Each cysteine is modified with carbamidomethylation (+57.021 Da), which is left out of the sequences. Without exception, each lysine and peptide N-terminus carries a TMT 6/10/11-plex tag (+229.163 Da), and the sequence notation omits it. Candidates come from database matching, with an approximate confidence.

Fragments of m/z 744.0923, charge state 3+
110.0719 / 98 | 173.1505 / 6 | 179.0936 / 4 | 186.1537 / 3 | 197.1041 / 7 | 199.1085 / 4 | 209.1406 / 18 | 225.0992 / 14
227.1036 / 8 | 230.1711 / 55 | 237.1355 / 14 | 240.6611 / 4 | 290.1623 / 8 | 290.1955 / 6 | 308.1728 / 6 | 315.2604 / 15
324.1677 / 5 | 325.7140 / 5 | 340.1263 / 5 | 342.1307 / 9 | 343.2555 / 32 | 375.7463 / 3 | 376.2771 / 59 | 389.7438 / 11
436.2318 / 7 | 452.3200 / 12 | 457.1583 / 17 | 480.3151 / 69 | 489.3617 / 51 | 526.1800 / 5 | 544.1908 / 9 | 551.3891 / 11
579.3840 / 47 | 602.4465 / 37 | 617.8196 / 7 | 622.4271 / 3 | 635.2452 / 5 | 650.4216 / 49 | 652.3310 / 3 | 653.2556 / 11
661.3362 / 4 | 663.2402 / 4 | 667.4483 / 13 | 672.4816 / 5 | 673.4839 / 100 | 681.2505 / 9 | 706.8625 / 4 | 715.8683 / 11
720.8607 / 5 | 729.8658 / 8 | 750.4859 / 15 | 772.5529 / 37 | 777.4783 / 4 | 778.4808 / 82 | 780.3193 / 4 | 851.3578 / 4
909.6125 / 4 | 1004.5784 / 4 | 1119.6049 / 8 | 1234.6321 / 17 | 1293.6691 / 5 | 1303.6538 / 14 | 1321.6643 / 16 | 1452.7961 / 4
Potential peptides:
- LHVAQPEN[+0.9840]DSHVALLK [99%]
PTMs: deamidation on N8
Elemental formula: C94[13C]8H166N24[15N]2O29
Error: +1.2 ppm
Share of listed intensity explained: 92%
Bonds covered: 14 of 15
Protein match: GPI inositol-deacylase (Pgap1, Q3UUQ7)
Observed mass: 2229.255 Da
Residues the ladder does not order: P6-E7
Labelled peaks:
110.0719  imm. H
197.1041  int SH-28
199.1085  int PE-28
209.1406  int HV-28
225.0992  int SH
227.1036  int PE
230.1711  whole tag
237.1355  int HV
240.6611  b_2^2
290.1955  b_3^2
308.1728  int HVA
315.2604  a_1
324.1677  int SHV
325.7140  b_4^2
340.1263  int DSH
342.1307  int PEN[+0.9840]
343.2555  b_1
376.2771  y_1
389.7438  b_5^2
436.2318  int HVAQ
452.3200  a_2
457.1583  int PEN[+0.9840]D
480.3151  b_2
489.3617  y_2
544.1908  int PEN[+0.9840]DS
551.3891  a_3
579.3840  b_3
602.4465  y_3
617.8196  b_9^2
622.4271  a_4
650.4216  b_4
652.3310  b_10-18^2
661.3362  b_10^2
673.4839  y_4
681.2505  int PEN[+0.9840]DSH
720.8607  b_11-18^2
729.8658  b_11^2
750.4859  a_5
772.5529  y_5
778.4808  b_5
909.6125  y_6
1004.5784  b_7
1119.6049  b_8
1234.6321  b_9
1293.6691  a_10
1303.6538  b_10-18
1321.6643  b_10
1452.7961  y_11

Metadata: The biological source of the sample is Mus musculus. Conditions of this sample: strain: C57BL/6J; material: pancreatic islets.